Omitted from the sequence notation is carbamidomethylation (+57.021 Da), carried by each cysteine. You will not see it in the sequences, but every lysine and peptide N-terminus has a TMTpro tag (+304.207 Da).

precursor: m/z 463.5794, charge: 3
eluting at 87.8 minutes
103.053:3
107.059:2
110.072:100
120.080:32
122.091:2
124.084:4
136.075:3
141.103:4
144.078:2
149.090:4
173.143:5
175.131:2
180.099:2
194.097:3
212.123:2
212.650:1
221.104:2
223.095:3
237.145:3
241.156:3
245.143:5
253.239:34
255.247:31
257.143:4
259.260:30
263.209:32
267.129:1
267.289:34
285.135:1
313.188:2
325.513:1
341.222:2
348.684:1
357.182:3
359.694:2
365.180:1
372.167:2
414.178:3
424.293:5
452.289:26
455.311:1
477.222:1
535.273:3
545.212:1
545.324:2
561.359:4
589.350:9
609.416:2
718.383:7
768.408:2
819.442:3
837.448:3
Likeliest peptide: FHEPQEAAR
Reliability: 50%
Other possibilities: something else (50%)
Peak assignments: 452.289 (b1); 589.350 (b2); 718.383 (b3); 359.694 (b3++); 424.293 (a1); 110.072 (imm. H); 120.080 (imm. F)

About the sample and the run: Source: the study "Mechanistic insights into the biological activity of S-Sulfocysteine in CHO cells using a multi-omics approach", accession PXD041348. Sample from Cricetulus griseus. The proteins had been digested by trypsin. The peptides were measured on timsTOF Pro.